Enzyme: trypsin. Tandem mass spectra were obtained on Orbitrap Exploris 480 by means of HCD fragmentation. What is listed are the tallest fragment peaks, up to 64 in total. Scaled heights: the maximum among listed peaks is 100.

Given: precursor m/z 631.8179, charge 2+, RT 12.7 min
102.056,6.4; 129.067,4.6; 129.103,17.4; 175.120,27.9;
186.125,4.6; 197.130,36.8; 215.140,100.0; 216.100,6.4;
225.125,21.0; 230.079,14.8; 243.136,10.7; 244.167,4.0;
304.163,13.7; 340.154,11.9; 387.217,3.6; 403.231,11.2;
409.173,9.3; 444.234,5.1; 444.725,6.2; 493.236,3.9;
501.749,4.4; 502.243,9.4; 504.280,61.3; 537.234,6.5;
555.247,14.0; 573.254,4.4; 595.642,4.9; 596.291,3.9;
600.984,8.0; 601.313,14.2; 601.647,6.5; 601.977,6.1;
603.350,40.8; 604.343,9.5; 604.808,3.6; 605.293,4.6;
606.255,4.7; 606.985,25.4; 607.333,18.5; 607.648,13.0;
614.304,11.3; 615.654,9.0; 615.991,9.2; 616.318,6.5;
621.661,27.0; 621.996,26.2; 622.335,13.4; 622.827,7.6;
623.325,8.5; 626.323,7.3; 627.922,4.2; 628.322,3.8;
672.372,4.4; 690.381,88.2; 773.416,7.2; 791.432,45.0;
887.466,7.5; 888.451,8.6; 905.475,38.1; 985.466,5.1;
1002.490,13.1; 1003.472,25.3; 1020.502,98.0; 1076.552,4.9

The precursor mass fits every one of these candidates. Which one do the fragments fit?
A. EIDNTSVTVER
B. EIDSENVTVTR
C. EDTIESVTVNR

Answer: A
For the b and y ions, the match counts are 11 for A, 4 for B and 1 for C.

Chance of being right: 99%
Identified fragments: 215.140 a2, 1020.502 y9, 690.381 y6, 504.280 y4, 791.432 y7, 603.350 y5, 905.475 y8, 175.120 y1, 1003.472 y9-NH3, 225.125 b2-H2O, 230.079 int DN, 555.247 b5-H2O, 304.163 y2, 1002.490 y9-H2O, 340.154 b3-H2O, 403.231 y3, 243.136 b2, 502.243 y9-NH3++, 888.451 y8-NH3, 887.466 y8-H2O, 773.416 y7-H2O, 216.100 int NT, 102.056 a1, 444.725 y8-NH3++, 444.234 y8-H2O++, 573.254 b5, 501.749 y9-H2O++, 672.372 y6-H2O, 387.217 y7-H2O++